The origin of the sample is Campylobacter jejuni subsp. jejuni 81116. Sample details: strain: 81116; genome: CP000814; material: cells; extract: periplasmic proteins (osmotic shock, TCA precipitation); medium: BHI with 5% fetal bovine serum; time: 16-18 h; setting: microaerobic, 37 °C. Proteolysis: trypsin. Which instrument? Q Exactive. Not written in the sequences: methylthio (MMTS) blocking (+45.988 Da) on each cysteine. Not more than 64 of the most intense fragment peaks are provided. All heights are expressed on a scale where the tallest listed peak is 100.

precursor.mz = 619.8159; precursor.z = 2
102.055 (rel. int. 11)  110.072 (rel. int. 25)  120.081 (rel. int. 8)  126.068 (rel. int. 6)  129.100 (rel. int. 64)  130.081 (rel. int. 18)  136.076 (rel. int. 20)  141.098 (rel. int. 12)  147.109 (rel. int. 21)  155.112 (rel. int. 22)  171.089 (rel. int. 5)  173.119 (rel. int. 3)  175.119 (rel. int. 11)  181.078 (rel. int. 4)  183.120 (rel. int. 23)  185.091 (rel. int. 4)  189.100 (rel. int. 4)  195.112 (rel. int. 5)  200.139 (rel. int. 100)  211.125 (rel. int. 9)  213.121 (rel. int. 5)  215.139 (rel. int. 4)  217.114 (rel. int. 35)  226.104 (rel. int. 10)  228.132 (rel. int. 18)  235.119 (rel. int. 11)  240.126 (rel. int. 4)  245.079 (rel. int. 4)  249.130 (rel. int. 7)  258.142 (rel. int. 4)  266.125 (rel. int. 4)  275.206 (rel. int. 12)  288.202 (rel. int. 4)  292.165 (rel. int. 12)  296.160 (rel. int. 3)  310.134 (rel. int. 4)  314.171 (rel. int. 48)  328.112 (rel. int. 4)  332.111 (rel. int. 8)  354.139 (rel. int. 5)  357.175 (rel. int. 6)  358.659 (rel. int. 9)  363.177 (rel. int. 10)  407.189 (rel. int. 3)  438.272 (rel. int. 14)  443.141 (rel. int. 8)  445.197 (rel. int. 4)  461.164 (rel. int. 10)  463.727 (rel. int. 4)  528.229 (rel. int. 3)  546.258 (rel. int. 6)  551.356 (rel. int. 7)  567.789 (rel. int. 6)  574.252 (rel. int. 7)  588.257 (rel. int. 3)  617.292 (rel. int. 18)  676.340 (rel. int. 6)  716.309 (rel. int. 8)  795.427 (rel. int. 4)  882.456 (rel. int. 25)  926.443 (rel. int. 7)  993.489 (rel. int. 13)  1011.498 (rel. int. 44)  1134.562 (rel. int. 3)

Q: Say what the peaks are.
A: 102.055 is imm. E | 136.076 is imm. Y | 200.139 is a2 | 228.132 is b2 | 275.206 is y2 | 332.111 is int(SED) | 357.175 is b3 | 438.272 is y3 | 551.356 is y4 | 795.427 is y6 | 882.456 is y7 | 993.489 is y8-H2O | 1011.498 is y8

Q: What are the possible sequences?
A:
  NIESEDIYKK (confidence 99%)

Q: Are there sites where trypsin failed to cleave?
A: 1, on the C-terminal side of K9.

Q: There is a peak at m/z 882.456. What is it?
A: m/z 882.456 is identified as y7, representing the last 7 residues (SEDIYKK), charge 1+.

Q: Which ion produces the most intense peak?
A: The identity of the m/z 200.139 peak is a2: the first 2 residues (NI), charge 1+, minus CO.